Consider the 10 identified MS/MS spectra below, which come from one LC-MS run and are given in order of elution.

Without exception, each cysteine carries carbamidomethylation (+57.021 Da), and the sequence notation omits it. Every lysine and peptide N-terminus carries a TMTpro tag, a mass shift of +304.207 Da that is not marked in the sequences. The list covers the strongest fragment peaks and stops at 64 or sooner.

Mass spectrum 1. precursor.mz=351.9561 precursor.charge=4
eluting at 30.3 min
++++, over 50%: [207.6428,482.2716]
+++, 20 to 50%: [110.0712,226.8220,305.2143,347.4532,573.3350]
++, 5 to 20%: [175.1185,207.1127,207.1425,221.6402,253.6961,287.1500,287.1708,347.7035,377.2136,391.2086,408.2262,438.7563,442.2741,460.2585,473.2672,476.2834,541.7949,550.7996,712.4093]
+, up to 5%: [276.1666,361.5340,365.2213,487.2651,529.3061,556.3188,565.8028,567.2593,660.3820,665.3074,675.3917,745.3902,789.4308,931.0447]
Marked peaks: 175.1185 (y1); 276.1666 (y2); 377.2136 (y3); 476.2834 (y4); 573.3350 (y5); 287.1708 (y5 2+); 365.2213 (y6 2+); 438.7563 (y7 2+); 482.2716 (y8 2+); 442.2741 (b1); 221.6402 (b1 2+); 529.3061 (b2); 712.4093 (y6-NH3); 473.2672 (y8-H2O 2+); 408.2262 (b4-NH3 2+); 347.4532 (precursor-H2O 4+); 347.7035 (precursor-NH3 4+); 391.2086 (int SFR); 110.0712 (immonium H); 305.2143 (intact tag)
Assignment: HSFRPVTTR
Estimated probability: 0.99
PTMs: only the fixed ones
Molecular formula: C56[13C]7H102N18[15N]2O16
Intensity explained: 67%
Bonds covered: 8 of 8
Source protein: Putative DNA alkylation repair enzyme (Bd1342, Q6MNB7)
Order not shown by the fragments: none

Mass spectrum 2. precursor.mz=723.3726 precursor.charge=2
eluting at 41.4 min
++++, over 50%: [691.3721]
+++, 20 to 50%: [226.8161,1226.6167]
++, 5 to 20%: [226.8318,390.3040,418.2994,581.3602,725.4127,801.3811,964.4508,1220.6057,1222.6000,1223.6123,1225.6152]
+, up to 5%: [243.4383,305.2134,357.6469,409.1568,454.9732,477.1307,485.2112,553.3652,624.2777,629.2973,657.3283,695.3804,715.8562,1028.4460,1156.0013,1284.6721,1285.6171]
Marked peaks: 624.2777 (y6); 1028.4460 (y10); 418.2994 (b1); 581.3602 (b2); 725.4127 (b4); 657.3283 (y7-CH4SO); 801.3811 (y9-CH4SO); 964.4508 (y10-CH4SO); 390.3040 (a1); 553.3652 (a2); 691.3721 (precursor-CH4SO 2+); 305.2134 (intact tag)
Assignment: IYGSPM(ox)SSAGR
Estimated probability: 0.90
PTMs: oxidation on M6
Molecular formula: C55[13C]7H101N15[15N]2O20S
Intensity explained: 52%
Bonds covered: 4 of 10
Order not shown by the fragments: G3-S4, M6-R11

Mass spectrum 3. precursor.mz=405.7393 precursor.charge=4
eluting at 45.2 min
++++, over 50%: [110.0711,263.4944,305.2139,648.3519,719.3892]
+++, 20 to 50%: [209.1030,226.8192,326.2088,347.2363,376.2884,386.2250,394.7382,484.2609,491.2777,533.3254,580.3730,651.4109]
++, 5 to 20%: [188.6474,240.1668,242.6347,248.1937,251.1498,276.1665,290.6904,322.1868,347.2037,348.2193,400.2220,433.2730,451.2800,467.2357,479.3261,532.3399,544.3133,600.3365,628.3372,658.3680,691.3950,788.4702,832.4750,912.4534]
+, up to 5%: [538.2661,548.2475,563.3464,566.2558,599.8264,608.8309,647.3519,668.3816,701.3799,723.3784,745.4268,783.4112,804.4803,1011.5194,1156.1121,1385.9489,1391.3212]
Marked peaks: 580.3730 (y2); 290.6904 (y2 2+); 651.4109 (y3); 326.2088 (y3 2+); 788.4702 (y4); 394.7382 (y4 2+); 263.4944 (y4 3+); 563.3464 (y2-NH3); 386.2250 (y4-NH3 2+); 110.0711 (immonium H)
Assignment: NSAAIAHAEK
Estimated probability: 0.85
PTMs: only the fixed ones
Molecular formula: C58[13C]14H120N16[15N]4O21
Intensity explained: 33%
Bonds covered: 3 of 9
Source protein: Uncharacterized protein (AZI86_01115, A0A150WMV8)
Order not shown by the fragments: N1-A6, E9-K10

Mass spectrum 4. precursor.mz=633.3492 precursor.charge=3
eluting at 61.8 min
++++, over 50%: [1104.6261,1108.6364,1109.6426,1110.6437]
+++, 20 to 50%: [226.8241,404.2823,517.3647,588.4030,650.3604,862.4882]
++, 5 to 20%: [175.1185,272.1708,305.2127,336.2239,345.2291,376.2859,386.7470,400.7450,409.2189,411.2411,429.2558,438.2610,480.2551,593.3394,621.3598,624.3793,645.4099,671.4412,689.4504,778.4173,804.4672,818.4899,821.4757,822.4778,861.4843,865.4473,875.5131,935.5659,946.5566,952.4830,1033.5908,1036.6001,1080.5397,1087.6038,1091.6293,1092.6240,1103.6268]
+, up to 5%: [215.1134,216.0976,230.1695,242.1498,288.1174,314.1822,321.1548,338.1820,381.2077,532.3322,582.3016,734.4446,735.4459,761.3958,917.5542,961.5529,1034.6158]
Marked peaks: 175.1185 (y1); 338.1820 (y2); 409.2189 (y3); 480.2551 (y4); 593.3394 (y5); 650.3604 (y6); 778.4173 (y7); 865.4473 (y8); 952.4830 (y9); 1080.5397 (y11); 404.2823 (b1); 517.3647 (b2); 588.4030 (b3); 689.4504 (b4); 818.4899 (b5); 875.5131 (b6); 946.5566 (b7); 1033.5908 (b8); 321.1548 (y2-NH3); 761.3958 (y7-NH3); 671.4412 (b4-H2O); 376.2859 (a1); 216.0976 (int GAS); 242.1498 (int GLA); 288.1174 (int TEG); 305.2127 (intact tag)
Assignment: VLATEGASSQGLAAYR
Estimated probability: 0.99
PTMs: only the fixed ones
Molecular formula: C76[13C]7H137N21[15N]2O27
Intensity explained: 36%
Bonds covered: 15 of 15
Source protein: Adventurous gliding motility protein U (Bd2374, Q6MKL4)
Order not shown by the fragments: none

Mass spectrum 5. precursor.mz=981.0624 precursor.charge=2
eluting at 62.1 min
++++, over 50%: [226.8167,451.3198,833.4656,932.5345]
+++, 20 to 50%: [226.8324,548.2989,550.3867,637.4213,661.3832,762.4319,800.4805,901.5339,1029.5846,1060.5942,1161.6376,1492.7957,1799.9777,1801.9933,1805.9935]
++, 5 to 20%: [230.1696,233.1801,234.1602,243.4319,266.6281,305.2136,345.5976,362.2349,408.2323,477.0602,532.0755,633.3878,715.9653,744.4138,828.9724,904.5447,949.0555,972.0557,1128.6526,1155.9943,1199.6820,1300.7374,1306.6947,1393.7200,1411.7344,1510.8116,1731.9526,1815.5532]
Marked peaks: 451.3198 (y1); 550.3867 (y2); 637.4213 (y3); 800.4805 (y4); 901.5339 (y5); 1029.5846 (y6); 1128.6526 (y7); 1199.6820 (y8); 1300.7374 (y9); 362.2349 (b1); 548.2989 (b3); 661.3832 (b4); 762.4319 (b5); 833.4656 (b6); 932.5345 (b7); 1060.5942 (b8); 1161.6376 (b9); 1411.7344 (b11); 1510.8116 (b12); 744.4138 (b5-H2O); 1306.6947 (b10-H2O); 1393.7200 (b11-H2O); 1492.7957 (b12-H2O); 633.3878 (a4); 904.5447 (a7); 972.0557 (precursor-H2O 2+); 305.2136 (intact tag)
Assignment: GGEITAVQTYSVK
Estimated probability: 0.99
PTMs: only the fixed ones
Molecular formula: C75[13C]14H147N17[15N]4O27
Intensity explained: 68%
Bonds covered: 11 of 12
Source protein: Branched-chain amino acid transport system substrate-binding protein (livJ, Q6MGQ1)
Order not shown by the fragments: G2-E3

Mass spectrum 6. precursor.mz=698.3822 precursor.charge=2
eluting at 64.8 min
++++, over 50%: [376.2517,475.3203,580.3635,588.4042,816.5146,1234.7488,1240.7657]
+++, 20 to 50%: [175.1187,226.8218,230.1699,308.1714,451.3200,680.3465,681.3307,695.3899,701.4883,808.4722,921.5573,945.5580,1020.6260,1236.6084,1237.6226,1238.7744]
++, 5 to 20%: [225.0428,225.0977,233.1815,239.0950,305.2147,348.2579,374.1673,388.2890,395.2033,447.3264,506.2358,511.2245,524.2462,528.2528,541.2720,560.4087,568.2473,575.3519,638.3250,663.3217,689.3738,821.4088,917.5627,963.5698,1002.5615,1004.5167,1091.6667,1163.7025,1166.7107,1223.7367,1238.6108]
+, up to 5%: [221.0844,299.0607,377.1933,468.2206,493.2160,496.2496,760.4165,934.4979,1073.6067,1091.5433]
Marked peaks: 175.1187 (y1); 575.3519 (y5); 1004.5167 (y8); 821.4088 (b4); 934.4979 (b5); 1091.5433 (b7-NH3); 689.3738 (precursor-H2O 2+); 305.2147 (intact tag)
Assignment: SNWELSSLR
Estimated probability: 0.90
PTMs: only the fixed ones
Molecular formula: C55[13C]7H99N15[15N]2O19
Intensity explained: 7%
Bonds covered: 4 of 8
Source protein: Flagellar motor protein MotB (motB, Q6MIX5)
Order not shown by the fragments: N2-E4, S6-L8
Probably co-isolated: AVLLDEK (2+), giving 451.3200 (y1); 475.3203 (b2); 580.3635 (y2); 588.4042 (b3); 695.3899 (y3); 701.4883 (b4); 808.4722 (y4); 816.5146 (b5); 921.5573 (y5); 945.5580 (b6); 1020.6260 (y6)

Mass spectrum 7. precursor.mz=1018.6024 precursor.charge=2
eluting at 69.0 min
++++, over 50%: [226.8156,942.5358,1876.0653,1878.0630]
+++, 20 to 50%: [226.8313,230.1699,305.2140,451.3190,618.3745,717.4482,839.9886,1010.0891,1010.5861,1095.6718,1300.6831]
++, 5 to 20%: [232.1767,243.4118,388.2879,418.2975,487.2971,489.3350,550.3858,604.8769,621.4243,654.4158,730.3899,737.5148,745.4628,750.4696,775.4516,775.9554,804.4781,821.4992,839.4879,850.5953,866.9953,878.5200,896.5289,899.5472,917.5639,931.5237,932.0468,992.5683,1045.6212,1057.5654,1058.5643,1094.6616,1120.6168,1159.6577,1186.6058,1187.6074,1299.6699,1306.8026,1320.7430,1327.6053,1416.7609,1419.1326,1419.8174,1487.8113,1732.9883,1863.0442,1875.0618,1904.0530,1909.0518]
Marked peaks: 487.2971 (y4); 730.3899 (y6); 942.5358 (y8); 1057.5654 (y9); 1186.6058 (y10); 1299.6699 (y11); 737.5148 (b1); 850.5953 (b2); 1094.6616 (b4); 1306.8026 (b6); 775.4516 (b8 2+); 839.4879 (b9 2+); 1010.0891 (precursor-NH3 2+); 305.2140 (intact tag); 775.9554 (b8 2+ M+1); 1010.5861 (precursor-NH3 2+ M+1); 1058.5643 (y9 M+1); 1095.6718 (b4 M+1)
Assignment: KIEDLVNEQIAR
Estimated probability: 0.99
PTMs: only the fixed ones
Molecular formula: C77[13C]14H156N20[15N]4O27
Intensity explained: 28%
Bonds covered: 7 of 11
Source protein: Alanine--tRNA ligase (alaS, P61698)
Order not shown by the fragments: L5-V6, N7-E8, I10-R12

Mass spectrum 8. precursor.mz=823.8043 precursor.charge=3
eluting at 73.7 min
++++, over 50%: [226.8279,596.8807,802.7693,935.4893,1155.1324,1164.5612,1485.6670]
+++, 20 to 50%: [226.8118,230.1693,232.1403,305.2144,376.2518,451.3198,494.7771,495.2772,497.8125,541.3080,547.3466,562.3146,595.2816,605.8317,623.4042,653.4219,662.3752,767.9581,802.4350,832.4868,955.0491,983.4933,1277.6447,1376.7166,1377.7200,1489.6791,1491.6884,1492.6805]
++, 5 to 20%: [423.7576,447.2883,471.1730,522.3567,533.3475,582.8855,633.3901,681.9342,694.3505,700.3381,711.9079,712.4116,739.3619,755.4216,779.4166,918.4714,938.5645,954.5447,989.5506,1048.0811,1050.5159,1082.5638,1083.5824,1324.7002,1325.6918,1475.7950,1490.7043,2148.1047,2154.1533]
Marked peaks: 232.1403 (y2); 595.2816 (y5); 694.3505 (y6); 935.4893 (y8); 1050.5159 (y9); 1164.5612 (y11); 1277.6447 (y12); 1376.7166 (y13); 1475.7950 (y14); 954.5447 (y15 2+); 376.2518 (b1); 447.2883 (b2); 562.3146 (b3); 497.8125 (b4 2+); 547.3466 (b5 2+); 596.8807 (b6 2+); 653.4219 (b7 2+); 681.9342 (b8 2+); 767.9581 (b10 2+); 918.4714 (y8-NH3); 305.2144 (intact tag); 1377.7200 (y13 M+1)
Assignment: AADKVVIGGDQLVSFEGR
Estimated probability: 0.99
PTMs: only the fixed ones
Molecular formula: C97[13C]14H183N25[15N]4O33
Intensity explained: 40%
Bonds covered: 13 of 17
Source protein: 7-methyl-GTP pyrophosphatase (Bd2448, Q6MKE8)
Order not shown by the fragments: Q11-L12, S14-E16, G17-R18

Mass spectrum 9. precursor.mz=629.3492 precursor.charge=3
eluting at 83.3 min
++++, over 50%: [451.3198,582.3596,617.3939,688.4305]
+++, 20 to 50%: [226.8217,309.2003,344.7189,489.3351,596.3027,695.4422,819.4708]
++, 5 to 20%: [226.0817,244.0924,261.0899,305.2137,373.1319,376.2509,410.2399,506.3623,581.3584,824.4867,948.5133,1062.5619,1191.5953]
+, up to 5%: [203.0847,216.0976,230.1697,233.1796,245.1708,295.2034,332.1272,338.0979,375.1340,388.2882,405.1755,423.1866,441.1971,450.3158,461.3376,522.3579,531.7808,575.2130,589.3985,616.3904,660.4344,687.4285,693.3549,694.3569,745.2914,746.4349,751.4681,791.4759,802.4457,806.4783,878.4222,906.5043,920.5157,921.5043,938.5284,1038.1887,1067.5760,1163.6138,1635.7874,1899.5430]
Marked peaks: 451.3198 (y1); 582.3596 (y2); 695.4422 (y3); 824.4867 (y4); 938.5284 (y5); 1067.5760 (y6); 376.2509 (b1); 489.3351 (b2); 617.3939 (b3); 688.4305 (b4); 819.4708 (b5); 948.5133 (b6); 1062.5619 (b7); 1191.5953 (b8); 806.4783 (y4-H2O); 920.5157 (y5-H2O); 921.5043 (y5-NH3); 802.4457 (b5-NH3); 461.3376 (a2); 589.3985 (a3); 660.4344 (a4); 791.4759 (a5); 203.0847 (int AM); 216.0976 (int EN-CO); 226.0817 (int EN-H2O); 244.0924 (int EN); 261.0899 (int ME); 332.1272 (int AME); 373.1319 (int ENE); 375.1340 (int MEN); 305.2137 (intact tag)
Assignment: ALQAMENEIMK
Estimated probability: 0.99
PTMs: only the fixed ones
Molecular formula: C69[13C]14H142N16[15N]4O24S2
Intensity explained: 72%
Bonds covered: 10 of 10
Source protein: Transcriptional regulator (Bd2225, Q6ML01)
Order not shown by the fragments: none

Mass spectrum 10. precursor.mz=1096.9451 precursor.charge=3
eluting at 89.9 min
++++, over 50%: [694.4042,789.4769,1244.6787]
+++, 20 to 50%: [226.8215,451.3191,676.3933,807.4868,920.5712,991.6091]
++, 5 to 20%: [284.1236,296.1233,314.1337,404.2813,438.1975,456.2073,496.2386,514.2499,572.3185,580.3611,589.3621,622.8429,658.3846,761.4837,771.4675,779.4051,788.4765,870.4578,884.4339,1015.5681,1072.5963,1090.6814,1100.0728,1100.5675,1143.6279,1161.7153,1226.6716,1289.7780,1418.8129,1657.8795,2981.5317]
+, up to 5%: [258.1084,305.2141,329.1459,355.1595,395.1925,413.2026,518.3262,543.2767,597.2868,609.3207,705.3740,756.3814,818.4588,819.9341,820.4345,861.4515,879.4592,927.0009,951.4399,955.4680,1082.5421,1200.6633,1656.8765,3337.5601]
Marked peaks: 451.3191 (y1); 580.3611 (y2); 694.4042 (y3); 807.4868 (y4); 920.5712 (y5); 991.6091 (y6); 1090.6814 (y7); 1161.7153 (y8); 1289.7780 (y9); 1418.8129 (y10); 404.2813 (b1); 518.3262 (b2); 589.3621 (b3); 676.3933 (b4); 789.4769 (b5); 1015.5681 (b7); 1072.5963 (b8); 1143.6279 (b9); 1244.6787 (b10); 1656.8765 (b14); 658.3846 (b4-H2O); 771.4675 (b5-H2O); 1226.6716 (b10-H2O); 761.4837 (a5); 258.1084 (int EQ); 284.1236 (int PEG); 296.1233 (int TPD-H2O); 314.1337 (int TPD); 329.1459 (int EQA); 355.1595 (int PEGA); 413.2026 (int PDTV); 456.2073 (int PEGAT); 514.2499 (int PDTVT); 305.2141 (intact tag)
Assignment: VNASLPEGATPDTVTLEQAVALINEK
Estimated probability: 0.99
PTMs: only the fixed ones
Molecular formula: C132[13C]14H244N32[15N]4O48
Intensity explained: 75%
Bonds covered: 20 of 25
Source protein: DNA topoisomerase 1 (topA, Q6MP96)
Order not shown by the fragments: P6-E7, P11-V14, T15-L16

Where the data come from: The sample was obtained from Bdellovibrio bacteriovorus HD100. Recorded for this sample: strain: HD100 and K-12 MG1655; material: cell pellet; genotype: wild type; medium: Ca/HEPES buffer. For digestion, trypsin was used. Acquisition instrument: Orbitrap Fusion Lumos.